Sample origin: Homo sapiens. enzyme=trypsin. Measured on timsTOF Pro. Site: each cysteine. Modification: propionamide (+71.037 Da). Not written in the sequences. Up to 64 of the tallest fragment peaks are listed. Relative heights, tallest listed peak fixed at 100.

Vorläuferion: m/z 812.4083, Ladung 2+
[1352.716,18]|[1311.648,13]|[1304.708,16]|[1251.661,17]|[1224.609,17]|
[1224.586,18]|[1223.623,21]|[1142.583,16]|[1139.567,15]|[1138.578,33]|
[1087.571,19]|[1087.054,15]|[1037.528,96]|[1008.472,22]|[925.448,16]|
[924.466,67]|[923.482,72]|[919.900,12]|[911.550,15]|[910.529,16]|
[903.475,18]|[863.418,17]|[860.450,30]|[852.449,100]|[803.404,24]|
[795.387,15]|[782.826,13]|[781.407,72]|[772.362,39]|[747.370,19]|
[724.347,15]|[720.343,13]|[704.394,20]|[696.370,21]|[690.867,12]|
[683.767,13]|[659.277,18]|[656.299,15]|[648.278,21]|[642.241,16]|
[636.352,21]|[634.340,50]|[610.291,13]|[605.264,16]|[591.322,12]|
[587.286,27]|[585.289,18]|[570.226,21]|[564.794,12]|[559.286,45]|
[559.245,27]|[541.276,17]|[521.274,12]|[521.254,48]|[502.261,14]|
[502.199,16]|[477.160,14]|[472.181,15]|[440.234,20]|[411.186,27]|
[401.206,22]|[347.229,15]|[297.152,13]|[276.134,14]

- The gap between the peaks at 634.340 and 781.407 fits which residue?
  That is a gap of 147.067, so it matches phenylalanine (F) (residue mass 147.068).

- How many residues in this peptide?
  Residues: 15.

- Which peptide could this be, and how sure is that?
  LAESWNAAFLESSAK [secure]

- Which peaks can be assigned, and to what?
  y5 521.254 | y6 634.340 | y7 781.407 | y8 852.449 | y9 923.482 | y10 1037.528 | y13^2+ 720.343 | b4 401.206 | b5 587.286 | b7 772.362 | a5 559.286 | parent-H2O^2+ 803.404